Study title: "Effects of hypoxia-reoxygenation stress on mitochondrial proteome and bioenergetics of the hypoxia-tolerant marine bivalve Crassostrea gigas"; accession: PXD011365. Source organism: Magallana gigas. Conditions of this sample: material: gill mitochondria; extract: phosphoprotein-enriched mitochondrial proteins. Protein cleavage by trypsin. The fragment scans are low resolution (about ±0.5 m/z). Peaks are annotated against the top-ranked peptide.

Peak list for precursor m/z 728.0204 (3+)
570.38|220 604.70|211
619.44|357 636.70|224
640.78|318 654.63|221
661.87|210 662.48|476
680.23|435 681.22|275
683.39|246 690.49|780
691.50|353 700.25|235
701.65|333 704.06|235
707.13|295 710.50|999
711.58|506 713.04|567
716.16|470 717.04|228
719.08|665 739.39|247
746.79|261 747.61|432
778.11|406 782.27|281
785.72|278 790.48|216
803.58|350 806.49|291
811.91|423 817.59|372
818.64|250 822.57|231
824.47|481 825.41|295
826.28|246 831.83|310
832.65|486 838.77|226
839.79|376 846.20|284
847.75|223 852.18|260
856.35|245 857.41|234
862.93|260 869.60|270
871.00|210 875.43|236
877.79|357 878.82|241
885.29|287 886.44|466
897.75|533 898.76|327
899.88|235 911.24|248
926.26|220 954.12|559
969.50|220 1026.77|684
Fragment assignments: 619.44 (y_5), 690.49 (y_6 +A), 803.58 (y_7 +L), 636.70 (y_11 2+), 680.23 (y_12 2+ +S), 811.91 (y_14 2+ +TY), 824.47 (b_7), 897.75 (b_16 2+), 954.12 (b_17 2+ +L), 691.50 (y_6 isotope), 825.41 (b_7 isotope)
First choice: VDDETTYSPEELLAMVLEK, probability 90%
Chemical formula: C95H152N20O36S
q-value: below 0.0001